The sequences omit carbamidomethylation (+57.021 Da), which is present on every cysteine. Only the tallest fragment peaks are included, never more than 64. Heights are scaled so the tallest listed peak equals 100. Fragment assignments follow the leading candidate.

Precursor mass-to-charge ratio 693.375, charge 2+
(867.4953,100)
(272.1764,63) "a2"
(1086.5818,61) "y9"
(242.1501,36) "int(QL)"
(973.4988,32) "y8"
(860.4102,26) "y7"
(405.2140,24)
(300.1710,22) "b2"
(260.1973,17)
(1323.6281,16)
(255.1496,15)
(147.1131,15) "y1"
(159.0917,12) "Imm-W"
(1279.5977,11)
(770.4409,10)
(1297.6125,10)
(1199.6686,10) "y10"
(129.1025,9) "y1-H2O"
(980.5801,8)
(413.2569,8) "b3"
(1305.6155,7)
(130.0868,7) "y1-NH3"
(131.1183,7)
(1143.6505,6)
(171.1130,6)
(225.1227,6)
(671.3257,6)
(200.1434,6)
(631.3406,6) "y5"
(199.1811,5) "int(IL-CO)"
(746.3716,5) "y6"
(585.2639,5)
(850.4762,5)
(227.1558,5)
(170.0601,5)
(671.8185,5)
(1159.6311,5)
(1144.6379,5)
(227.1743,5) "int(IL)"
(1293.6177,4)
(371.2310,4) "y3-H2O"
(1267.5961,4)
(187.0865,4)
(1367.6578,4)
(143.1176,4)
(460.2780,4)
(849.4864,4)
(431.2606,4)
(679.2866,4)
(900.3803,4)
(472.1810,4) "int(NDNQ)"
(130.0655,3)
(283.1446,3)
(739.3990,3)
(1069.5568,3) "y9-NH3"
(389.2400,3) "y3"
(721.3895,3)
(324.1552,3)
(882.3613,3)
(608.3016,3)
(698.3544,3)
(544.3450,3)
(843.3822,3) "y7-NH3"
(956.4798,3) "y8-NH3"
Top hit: WILLNDNQLEK
Confidence in the match: more likely than not
Lower-ranked matches: WILLNDNQIEK [less likely]
These differ only by I and L, which have the same mass.

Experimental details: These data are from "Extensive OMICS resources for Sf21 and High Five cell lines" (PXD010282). Species listed for the study: Spodoptera frugiperda and Trichoplusia ni. Recorded for this sample: strain: High Five; material: cells; extract: tryptic peptides, high pH reversed-phase prefractionated; method: MaxQuant Andromeda peak list, HCD FTMS. The digest was prepared with trypsin. The software merged each recognised isotope cluster into one peak at charge 1.